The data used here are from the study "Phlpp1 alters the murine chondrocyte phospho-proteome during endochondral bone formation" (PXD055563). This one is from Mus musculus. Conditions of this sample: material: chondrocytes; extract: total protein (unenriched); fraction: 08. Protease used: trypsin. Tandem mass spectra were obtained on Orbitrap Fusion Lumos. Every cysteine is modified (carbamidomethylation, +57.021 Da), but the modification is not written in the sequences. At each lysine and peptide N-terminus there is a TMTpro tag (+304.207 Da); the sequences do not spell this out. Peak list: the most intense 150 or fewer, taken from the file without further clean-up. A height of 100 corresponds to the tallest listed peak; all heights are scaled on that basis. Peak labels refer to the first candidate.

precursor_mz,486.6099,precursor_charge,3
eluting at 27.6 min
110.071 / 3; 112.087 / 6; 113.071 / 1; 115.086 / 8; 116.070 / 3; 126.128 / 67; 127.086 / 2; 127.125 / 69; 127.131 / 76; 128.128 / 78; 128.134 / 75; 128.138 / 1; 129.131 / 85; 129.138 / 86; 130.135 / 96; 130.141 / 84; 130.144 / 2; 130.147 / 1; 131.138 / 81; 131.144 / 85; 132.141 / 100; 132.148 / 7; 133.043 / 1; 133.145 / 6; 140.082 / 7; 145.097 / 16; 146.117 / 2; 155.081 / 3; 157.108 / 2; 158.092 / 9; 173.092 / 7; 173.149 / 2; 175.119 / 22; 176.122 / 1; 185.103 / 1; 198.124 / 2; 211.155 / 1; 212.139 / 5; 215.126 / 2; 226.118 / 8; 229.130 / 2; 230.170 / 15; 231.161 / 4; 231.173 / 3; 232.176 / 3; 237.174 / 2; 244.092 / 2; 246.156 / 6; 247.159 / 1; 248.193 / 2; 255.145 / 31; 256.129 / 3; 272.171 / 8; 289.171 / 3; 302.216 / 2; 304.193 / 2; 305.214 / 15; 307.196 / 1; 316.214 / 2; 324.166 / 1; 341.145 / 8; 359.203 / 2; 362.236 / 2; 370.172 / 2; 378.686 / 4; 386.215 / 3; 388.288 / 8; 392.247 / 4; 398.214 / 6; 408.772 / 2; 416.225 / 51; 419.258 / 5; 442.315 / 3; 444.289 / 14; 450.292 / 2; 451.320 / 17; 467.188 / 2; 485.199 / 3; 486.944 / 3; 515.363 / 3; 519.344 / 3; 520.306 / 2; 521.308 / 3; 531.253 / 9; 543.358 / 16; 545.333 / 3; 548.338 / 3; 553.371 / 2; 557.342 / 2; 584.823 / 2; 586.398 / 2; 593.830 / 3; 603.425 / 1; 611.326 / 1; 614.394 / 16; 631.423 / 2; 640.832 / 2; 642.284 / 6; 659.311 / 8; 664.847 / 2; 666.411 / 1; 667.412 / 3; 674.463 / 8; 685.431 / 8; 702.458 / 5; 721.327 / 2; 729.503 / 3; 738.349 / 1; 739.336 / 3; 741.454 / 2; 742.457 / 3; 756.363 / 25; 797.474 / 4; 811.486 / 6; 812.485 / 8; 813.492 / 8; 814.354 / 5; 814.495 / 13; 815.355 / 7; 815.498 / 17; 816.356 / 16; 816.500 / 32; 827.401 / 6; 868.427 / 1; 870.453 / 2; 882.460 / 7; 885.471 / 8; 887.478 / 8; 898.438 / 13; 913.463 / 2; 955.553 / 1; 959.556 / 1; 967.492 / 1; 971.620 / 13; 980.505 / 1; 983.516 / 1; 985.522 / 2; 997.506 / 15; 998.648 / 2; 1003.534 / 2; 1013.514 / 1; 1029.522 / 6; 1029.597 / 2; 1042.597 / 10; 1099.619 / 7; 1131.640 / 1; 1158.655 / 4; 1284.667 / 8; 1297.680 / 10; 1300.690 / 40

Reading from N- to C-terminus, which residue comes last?
It is arginine (R).

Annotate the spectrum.
y1 +R at 175.119; y2 +P at 272.171; y3 +S at 359.203; y4 +G at 416.225; y5 +D at 531.253; y6 +Q at 659.311; y7 +P at 756.363; y7 2+ at 378.686; y8 +A at 827.401; y9 +A at 898.438; y10 +V at 997.506; b1 2+ +R at 231.161; b3 +VA at 631.423; b3 2+ at 316.214; b4 +A at 702.458; b7 +PQD at 1042.597; b8 +G at 1099.619; b9 2+ +S at 593.830; y1-H2O at 157.108; y1-NH3 at 158.092; y2-NH3 at 255.145; y4-H2O at 398.214; y6-NH3 at 642.284; y7-H2O at 738.349; y7-NH3 at 739.336; y7-NH3 2+ at 370.172; b2-NH3 at 543.358; b3-NH3 at 614.394; b4-NH3 at 685.431; b9-H2O 2+ at 584.823; a3 at 603.425; a4 at 674.463; int PQD at 341.145; int PQDGS at 485.199; imm(R-NH3) at 112.087; tag ion at 305.214; reporter at 126.128; reporter at 127.125; reporter at 127.131; reporter at 128.128; reporter at 128.134; reporter at 128.138; reporter at 129.131; reporter at 129.138; reporter at 130.135; reporter at 130.141; reporter at 130.144; reporter at 130.147; reporter at 131.138; reporter at 131.144; reporter at 132.141; reporter at 132.148; reporter at 133.145; y1 isotope at 176.122

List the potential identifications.
RVAAPQDGSPR
Confidence: 0.99
Competing matches: none

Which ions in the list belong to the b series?
b1, b3, b4, b7, b8 and b9.

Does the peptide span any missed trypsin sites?
The peptide has 1, after R1.

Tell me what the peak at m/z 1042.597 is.
The m/z 1042.597 peak is b7, meaning the first 7 residues (RVAAPQD), charge 1+.